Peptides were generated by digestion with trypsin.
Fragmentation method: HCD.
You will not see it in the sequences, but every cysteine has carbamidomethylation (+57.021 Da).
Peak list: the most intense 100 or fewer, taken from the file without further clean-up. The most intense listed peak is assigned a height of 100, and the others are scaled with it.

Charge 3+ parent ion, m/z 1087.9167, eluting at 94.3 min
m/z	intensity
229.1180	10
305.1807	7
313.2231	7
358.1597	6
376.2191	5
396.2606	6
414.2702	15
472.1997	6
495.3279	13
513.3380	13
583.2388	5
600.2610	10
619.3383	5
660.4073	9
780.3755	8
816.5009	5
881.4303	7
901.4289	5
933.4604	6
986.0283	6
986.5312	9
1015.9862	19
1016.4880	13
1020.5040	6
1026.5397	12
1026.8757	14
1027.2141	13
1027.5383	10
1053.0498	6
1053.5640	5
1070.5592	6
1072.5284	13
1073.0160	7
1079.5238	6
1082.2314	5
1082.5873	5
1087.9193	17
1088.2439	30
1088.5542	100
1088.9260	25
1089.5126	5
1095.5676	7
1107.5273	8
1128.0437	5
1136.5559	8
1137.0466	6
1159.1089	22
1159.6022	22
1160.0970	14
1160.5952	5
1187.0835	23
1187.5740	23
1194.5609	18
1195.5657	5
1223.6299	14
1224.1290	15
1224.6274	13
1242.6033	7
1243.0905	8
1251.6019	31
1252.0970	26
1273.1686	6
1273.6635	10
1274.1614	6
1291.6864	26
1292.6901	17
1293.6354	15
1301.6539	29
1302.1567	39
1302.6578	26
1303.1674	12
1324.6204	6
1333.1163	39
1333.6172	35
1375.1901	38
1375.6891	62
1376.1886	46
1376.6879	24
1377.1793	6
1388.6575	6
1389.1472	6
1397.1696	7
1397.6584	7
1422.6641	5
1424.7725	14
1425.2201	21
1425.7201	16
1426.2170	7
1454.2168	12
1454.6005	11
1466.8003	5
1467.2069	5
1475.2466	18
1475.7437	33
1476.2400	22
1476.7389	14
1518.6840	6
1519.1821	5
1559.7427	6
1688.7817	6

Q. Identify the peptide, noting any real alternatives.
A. ALKTVFGVEPDLTREGGSIPVTLTFQEATGK
Confidence in the match: very strong, 99%

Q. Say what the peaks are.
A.
y3 305.1807
b3 313.2231
y4 376.2191
b4-H2O 396.2606
b4 414.2702
b5-H2O 495.3279
b5 513.3380
b6 660.4073
y7 780.3755
b8 816.5009
y8 881.4303
b19++ 986.0283
b19++ M+1 986.5312
y29+++ 1026.5397
y29+++ M+1 1026.8757
y29+++ M+2 1027.2141
y20++ 1053.0498
prec-NH3+++ 1082.2314
prec+++ 1087.9193
y10 1095.5676
y22++ 1159.1089
y22++ M+1 1159.6022
y22++ M+2 1160.0970
y22++ M+3 1160.5952
y23++ 1223.6299
y23++ M+1 1224.1290
y23++ M+2 1224.6274
y24++ 1273.1686
y12-H2O 1273.6635
y12 1291.6864
y12 M+1 1292.6901
y25++ 1301.6539
y25++ M+1 1302.1567
y25++ M+2 1302.6578
y25++ M+3 1303.1674
y26++ 1375.1901
y26++ M+1 1375.6891
y26++ M+2 1376.1886
y26++ M+3 1376.6879
y28++ 1475.2466
y28++ M+1 1475.7437
y28++ M+2 1476.2400
y28++ M+3 1476.7389
Probably mixed in: DIENQYETQITQIEHEVSSSGQEVQSSAK (3+, m/z 1088.84): b2 229.1180, b3 358.1597, b4 472.1997, b5 600.2610, y6 619.3383, y9 933.4604, y11 1107.5273, y12 1194.5609, y14 1422.6641